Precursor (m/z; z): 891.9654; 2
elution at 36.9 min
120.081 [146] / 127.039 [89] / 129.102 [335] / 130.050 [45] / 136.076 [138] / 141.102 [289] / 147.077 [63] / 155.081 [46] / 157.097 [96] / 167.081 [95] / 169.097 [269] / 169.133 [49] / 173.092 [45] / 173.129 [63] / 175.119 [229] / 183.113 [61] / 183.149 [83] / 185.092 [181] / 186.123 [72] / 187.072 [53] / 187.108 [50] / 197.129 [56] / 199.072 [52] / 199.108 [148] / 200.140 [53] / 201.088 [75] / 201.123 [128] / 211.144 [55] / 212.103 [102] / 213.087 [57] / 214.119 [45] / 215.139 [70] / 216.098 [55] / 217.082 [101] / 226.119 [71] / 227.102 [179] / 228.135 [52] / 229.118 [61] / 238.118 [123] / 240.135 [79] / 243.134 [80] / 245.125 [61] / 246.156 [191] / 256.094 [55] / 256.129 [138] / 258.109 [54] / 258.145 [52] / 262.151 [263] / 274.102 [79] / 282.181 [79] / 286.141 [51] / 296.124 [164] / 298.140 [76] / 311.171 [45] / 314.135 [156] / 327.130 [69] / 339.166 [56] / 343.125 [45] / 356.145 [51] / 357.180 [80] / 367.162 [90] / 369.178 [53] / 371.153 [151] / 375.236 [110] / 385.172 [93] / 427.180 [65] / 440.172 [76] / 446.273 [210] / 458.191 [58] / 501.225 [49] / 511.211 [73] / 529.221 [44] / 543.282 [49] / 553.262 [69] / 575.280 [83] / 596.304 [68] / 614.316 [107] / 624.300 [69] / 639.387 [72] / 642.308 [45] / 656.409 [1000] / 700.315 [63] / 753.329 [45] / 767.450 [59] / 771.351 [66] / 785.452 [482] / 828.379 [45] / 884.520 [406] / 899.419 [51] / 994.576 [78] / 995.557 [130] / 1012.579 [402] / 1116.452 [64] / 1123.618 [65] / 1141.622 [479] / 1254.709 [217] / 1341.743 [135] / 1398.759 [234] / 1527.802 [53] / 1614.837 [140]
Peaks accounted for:
175.119	y1 +R
262.151	y2 +S
375.236	y3 +I
446.273	y4 +A
656.409	y6 +PI
785.452	y7 +E
884.520	y8 +V
1012.579	y9 +Q
1141.622	y10 +E
1254.709	y11 +L
1341.743	y12 +S
1398.759	y13 +G
1527.802	y14 +E
1614.837	y15 +S
169.097	b2 +AP
256.129	b3 +S
385.172	b4 +E
529.221	b6 +GS
642.308	b7 +L
771.351	b8 +E
899.419	b9 +Q
245.125	y2-NH3
639.387	y6-NH3
994.576	y9-H2O
995.557	y9-NH3
1123.618	y10-H2O
238.118	b3-H2O
367.162	b4-H2O
511.211	b6-H2O
624.300	b7-H2O
141.102	a2
228.135	a3
357.180	a4
614.316	a7
157.097	int(PS-CO)
167.081	int(PS-H2O)
173.129	int(SL-CO)
183.113	int(SL-H2O)
183.149	int(PI-CO)
185.092	int(PS)
187.072	int(EG)
199.072	int(SE-H2O)
199.108	int(EP-CO)
201.123	int(SL)
211.144	int(PI)
215.139	int(LE-CO)
217.082	int(SE)
227.102	int(EP)
229.118	int(VE)
240.135	int(GSL-H2O)
243.134	int(LE)
256.094	int(SEG-H2O)
258.109	int(EQ)
258.145	int(GSL)
274.102	int(SEG)
282.181	int(PIA)
296.124	int(PSE-H2O)
314.135	int(PSE)
458.191	int(PSEGS)
Suggested sequence: APSEGSLEQVEPIAISR
Reliability: very high
PTMs: none; Molecular formula: C76H127N21O28; Error: +0.2 ppm; Explained intensity: 73%; Backbone bonds with an ion: 14 of 16; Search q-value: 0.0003; Order not shown by the fragments: A1-P2, P12-I13

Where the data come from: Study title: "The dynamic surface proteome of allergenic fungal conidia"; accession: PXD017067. Sample details: organism: Alternaria alternata; material: resting conidia. Enzymatic digestion was performed using trypsin. Source instrument: Q Exactive.